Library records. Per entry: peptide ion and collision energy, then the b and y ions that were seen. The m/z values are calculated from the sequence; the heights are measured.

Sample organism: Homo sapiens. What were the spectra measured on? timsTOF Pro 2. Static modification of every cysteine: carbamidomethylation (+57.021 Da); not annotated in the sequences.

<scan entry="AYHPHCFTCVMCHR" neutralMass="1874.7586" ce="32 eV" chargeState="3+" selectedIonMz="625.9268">
<mz>372.167 472.209 482.202 603.249 702.317 752.807 766.309 862.348 1110.464</mz>
<I>54 49 69 18 85 100 69 44 74</I>
<assignment>"b3" "y3" "y7^2+" "y4" "y5" "y11^2+" "b6" "y6" "y8"</assignment>
</scan>

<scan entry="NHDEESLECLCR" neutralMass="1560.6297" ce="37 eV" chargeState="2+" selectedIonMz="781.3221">
<mz>252.109 335.150 367.136 448.234 496.179 608.264 625.221 712.253 737.307 850.391 937.423 954.380 1066.466 1195.508 1227.495 1310.535 1387.525</mz>
<I>52 13 32 53 48 25 36 42 100 64 59 31 73 82 86 68 26</I>
<assignment>"b2" "y2" "b3" "y3" "b4" "y4" "b5" "b6" "y5" "y6" "y7" "b8" "y8" "y9" "b10" "y10" "b11"</assignment>
</scan>

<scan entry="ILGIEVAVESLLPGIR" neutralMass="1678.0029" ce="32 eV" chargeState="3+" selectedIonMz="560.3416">
<mz>284.197 442.277 526.324 555.361 668.445 696.429 755.477 884.520 983.588 1054.625</mz>
<I>62 80 15 100 73 74 70 20 80 62</I>
<assignment>"b3" "y4" "b5" "y5" "y6" "b7" "y7" "y8" "y9" "y10"</assignment>
</scan>

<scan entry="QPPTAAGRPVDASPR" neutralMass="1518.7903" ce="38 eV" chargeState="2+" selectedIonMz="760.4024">
<mz>272.172 430.241 545.268 741.389 779.416 975.537 1090.564 1248.633</mz>
<I>45 100 28 33 20 15 27 38</I>
<assignment>"y2" "y4" "y5" "y7" "b8" "b10" "b11" "b13"</assignment>
</scan>

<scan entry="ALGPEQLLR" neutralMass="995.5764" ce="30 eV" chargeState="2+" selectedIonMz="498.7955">
<mz>288.203 401.287 468.245 529.346 658.388 755.441 812.462 925.547</mz>
<I>25 62 46 49 36 32 100 32</I>
<assignment>"y2" "y3" "b5" "y4" "y5" "y6" "y7" "y8"</assignment>
</scan>

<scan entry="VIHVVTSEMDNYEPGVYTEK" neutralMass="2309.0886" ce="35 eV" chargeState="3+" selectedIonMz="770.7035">
<mz>276.155 348.682 350.219 377.203 397.208 433.243 449.287 461.729 498.763 540.266 543.261 548.355 556.276 613.298 639.335 649.403 657.796 694.829 696.356 736.435 759.351 787.838 793.409 865.478 881.877 885.922 922.452 967.454 996.518 1049.475 1085.515 1111.545 1199.558 1225.588 1314.585 1388.651 1445.625 1517.694 1671.768</mz>
<I>2 7 14 10 35 5 20 2 8 37 7 19 6 20 7 9 3 14 15 6 3 1 100 11 5 3 19 1 7 1 9 8 5 14 4 11 1 2 1</I>
<assignment>"y2" "y6^2+" "b3" "y3" "y7^2+" "b8^2+" "b4" "y8^2+" "b9^2+" "y4" "y9^2+" "b5" "b10^2+" "b11^2+" "y5" "b6" "y11^2+" "b12^2+" "y6" "b7" "b13^2+" "y13^2+" "y7" "b8" "y15^2+" "b16^2+" "y8" "b17^2+" "b9" "y18^2+" "y9" "b10" "y10" "b11" "y11" "b12" "y12" "b13" "b15"</assignment>
</scan>

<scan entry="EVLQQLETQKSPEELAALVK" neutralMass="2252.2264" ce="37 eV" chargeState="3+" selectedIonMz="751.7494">
<mz>229.118 246.181 342.202 430.302 470.261 485.284 501.340 592.848 614.424 656.877 691.370 707.401 711.404 743.466 771.922 828.464 840.446 872.509 892.494 941.494 947.991 956.523 969.562 1013.065 1056.594 1184.688 1312.747</mz>
<I>26 47 25 42 100 10 64 88 24 46 38 10 26 57 63 48 11 26 58 47 52 47 68 60 42 22 10</I>
<assignment>"b2" "y2" "b3" "y4" "b4" "y9^2+" "y5" "y11^2+" "y6" "y12^2+" "b12^2+" "y13^2+" "b6" "y7" "y14^2+" "y15^2+" "b7" "y8" "y16^2+" "b8" "b17^2+" "y17^2+" "y9" "y18^2+" "y10" "y11" "y12"</assignment>
</scan>

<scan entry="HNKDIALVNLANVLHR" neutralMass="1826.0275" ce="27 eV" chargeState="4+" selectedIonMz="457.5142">
<mz>248.119 380.204 425.262 468.772 495.231 524.330 608.315 610.367 638.373 652.359 679.352 709.410 792.436 822.494 936.537</mz>
<I>38 44 26 78 12 30 24 12 61 100 23 35 11 57 26</I>
<assignment>"b4^2+" "b3" "y3" "y8^2+" "b4" "y4" "b5" "y11^2+" "y5" "b12^2+" "b6" "y6" "b7" "y7" "y8"</assignment>
</scan>

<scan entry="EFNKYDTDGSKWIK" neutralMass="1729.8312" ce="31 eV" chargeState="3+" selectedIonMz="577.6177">
<mz>359.716 417.229 446.276 467.753 606.798 670.846 682.320 718.425 833.452 934.499 1049.526 1212.589</mz>
<I>36 100 24 78 62 66 48 90 25 36 38 12</I>
<assignment>"y6^2+" "y7^2+" "y3" "y8^2+" "y10^2+" "y11^2+" "b5" "y6" "y7" "y8" "y9" "y10"</assignment>
</scan>